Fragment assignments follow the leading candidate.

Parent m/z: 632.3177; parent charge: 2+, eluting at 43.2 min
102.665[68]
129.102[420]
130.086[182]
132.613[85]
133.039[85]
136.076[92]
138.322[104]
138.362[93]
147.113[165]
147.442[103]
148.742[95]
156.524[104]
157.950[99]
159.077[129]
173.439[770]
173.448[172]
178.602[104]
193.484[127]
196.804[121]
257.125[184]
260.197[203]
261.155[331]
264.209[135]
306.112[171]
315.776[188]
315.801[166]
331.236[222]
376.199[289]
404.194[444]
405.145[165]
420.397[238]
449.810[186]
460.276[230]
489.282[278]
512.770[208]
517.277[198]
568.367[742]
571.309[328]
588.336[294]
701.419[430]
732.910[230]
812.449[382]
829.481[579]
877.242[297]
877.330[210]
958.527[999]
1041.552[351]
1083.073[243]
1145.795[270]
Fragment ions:
129.10 y1-H2O
130.09 y1-NH3
147.11 y1
159.08 b2
260.20 y2
306.11 b3
331.24 y3
405.15 internal-M(ox)EQ
460.28 y4
571.31 y5-NH3
588.34 y5
701.42 y6
812.45 y7-NH3
829.48 y7
958.53 y8
Ranked matches:
* SAM(ox)EQLQEALK	0.99
Mods: oxidation on M3
Chemical formula: C52H90N14O20S
Monoisotopic mass: 1262.6177 Da
Cleavages seen: 9 of 10
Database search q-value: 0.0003
From protein: Tetratricopeptide repeat protein 7A (TTC7A, Q9ULT0)
Taxon: Homo sapiens
Measured neutral mass: 1262.621 Da
Order not fixed by the main ion series: S1-A2

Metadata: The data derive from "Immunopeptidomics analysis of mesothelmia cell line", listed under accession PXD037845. This one is from Homo sapiens. HLA class I immunopeptidome of a patient-derived epithelioid mesothelioma cell line, explored to find candidate tumor antigens (cancer testis antigens, endogenous retrovirus-derived and modified peptides) for vaccines. HLA-I peptides were immunoprecipitated from one cell line and fractionated into 10 pooled RP-HPLC fractions, each analysed by LC-MS/MS. There was no protease digestion in this experiment. Instrument = Orbitrap Fusion.